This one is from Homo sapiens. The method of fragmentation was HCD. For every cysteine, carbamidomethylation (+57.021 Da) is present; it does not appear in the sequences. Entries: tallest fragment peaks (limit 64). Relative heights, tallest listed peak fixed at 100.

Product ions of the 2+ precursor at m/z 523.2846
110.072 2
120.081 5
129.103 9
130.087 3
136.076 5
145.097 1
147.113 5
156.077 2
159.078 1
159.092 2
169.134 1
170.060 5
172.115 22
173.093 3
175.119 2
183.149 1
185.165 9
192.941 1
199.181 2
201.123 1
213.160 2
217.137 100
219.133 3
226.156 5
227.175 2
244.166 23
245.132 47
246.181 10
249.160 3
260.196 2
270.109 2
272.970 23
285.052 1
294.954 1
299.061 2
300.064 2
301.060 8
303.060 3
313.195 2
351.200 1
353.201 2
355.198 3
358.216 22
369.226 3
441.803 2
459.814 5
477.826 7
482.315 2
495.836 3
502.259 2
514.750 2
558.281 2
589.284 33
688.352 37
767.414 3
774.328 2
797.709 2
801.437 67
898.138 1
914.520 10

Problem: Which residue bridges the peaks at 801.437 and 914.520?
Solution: The difference is 113.083, which corresponds to leucine or isoleucine (L/I), residue mass 113.084.

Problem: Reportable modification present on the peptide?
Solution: Modifications to report: none.

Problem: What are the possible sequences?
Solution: MLLVSEEPK - 99%

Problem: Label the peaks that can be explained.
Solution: 129.103 [y(1)-H2O] | 130.087 [y(1)-NH3] | 147.113 [y(1)] | 185.165 [int LV-CO] | 199.181 [int LL-CO] | 213.160 [int LV] | 217.137 [a(2)] | 226.156 [y(2)-H2O] | 227.175 [int LL] | 244.166 [y(2)] | 245.132 [b(2)] | 355.198 [y(3)-H2O] | 358.216 [b(3)] | 589.284 [y(5)] | 688.352 [y(6)] | 801.437 [y(7)] | 914.520 [y(8)]

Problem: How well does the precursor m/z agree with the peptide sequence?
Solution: A theoretical m/z of 523.2835 puts the error at +2.0 ppm.